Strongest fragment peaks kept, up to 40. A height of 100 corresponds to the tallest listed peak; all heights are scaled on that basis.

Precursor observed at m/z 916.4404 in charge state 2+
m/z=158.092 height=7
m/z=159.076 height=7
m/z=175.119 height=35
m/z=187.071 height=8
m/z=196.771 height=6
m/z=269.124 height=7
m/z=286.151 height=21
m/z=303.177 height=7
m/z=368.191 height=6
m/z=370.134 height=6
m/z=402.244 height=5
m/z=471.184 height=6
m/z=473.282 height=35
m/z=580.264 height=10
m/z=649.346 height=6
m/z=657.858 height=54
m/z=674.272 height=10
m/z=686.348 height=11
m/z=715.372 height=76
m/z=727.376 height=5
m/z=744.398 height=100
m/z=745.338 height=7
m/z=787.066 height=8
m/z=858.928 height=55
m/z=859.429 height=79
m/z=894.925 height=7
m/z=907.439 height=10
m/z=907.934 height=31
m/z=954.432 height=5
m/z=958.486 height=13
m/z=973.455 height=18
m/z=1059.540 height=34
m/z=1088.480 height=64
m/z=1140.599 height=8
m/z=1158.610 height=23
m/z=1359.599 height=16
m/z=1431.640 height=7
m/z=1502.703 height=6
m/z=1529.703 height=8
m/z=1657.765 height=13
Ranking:
  DATDDRVTVDAAEAVQR	0.99
Elemental formula: C73H122N24O31
Monoisotopic mass: 1830.8708 Da
Bond coverage: 14 of 16
Protein's organism: Dicentrarchus labrax
Order not shown by the fragments: T3-D4, A12-E13
Fragment assignments: y1 (175.119) | y2 (303.177) | y3 (402.244) | y4 (473.282) | y7 (744.398) | y8 (859.429) | y9 (958.486) | y10 (1059.540) | y11 (1158.610) | y12++ (657.858) | y13++ (715.372) | y16++ (858.928) | b2 (187.071) | b6 (674.272) | b9 (973.455) | b10 (1088.480) | b11++ (580.264) | b13 (1359.599) | b15 (1529.703) | b16 (1657.765) | y1-NH3 (158.092) | y2-NH3 (286.151) | y7-NH3 (727.376) | y11-H2O (1140.599) | y12-NH3++ (649.346) | a2 (159.076) | prec-H2O++ (907.439) | prec-NH3++ (907.934)

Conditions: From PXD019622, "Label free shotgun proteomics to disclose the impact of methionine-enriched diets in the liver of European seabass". Origin (species): Dicentrarchus labrax. Conditions of this sample: material: liver; time: 85 days of feeding. Proteins were subjected to digestion with trypsin. Run on Q Exactive.